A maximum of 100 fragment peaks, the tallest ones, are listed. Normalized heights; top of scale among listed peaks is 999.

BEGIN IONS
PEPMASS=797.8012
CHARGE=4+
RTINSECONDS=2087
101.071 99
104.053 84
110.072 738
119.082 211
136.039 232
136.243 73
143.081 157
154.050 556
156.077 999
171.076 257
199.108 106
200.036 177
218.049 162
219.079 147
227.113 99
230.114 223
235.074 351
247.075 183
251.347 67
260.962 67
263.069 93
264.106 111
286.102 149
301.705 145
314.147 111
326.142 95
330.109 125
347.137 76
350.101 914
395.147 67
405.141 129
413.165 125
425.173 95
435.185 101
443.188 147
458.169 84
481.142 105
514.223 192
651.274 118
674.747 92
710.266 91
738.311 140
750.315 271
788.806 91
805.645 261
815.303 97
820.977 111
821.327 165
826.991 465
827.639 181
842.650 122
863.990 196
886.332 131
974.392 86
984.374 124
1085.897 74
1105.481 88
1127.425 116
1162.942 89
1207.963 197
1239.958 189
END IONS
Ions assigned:
101.07	Q immonium
104.05	M immonium
110.07	H immonium
156.08	y1+
171.08	b2-CH4SO+
219.08	MS internal
227.11	y2+
230.11	TQ internal
235.07	b2+
247.08	DM internal
263.07	M(ox)D internal
286.10	b3-CH4SO+
314.15	y3+
326.14	y6++
350.10	b3+
413.17	PEGE internal
425.17	y4-H2O+
435.19	y8++
443.19	y4+
481.14	b4+
514.22	y5+
651.27	y6+
738.31	y7+
826.99	y23+++
886.33	y16++
984.37	y9+
1207.96	y23-CH4SO++
1239.96	y23++
ID: SM(ox)DMTQPEGEHSAHEGM(ox)EGMDMSHAESAH, probability 55%; else SM(ox)DMTQPEGEHSAHEGMEGM(ox)DMSHAESAH, probability 40%
The peaks do not settle the modification site.
Measured neutral mass: 3187.176 Da

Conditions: The proteins had been digested by trypsin. MS2 spectra: HCD, acquired on Q Exactive HF.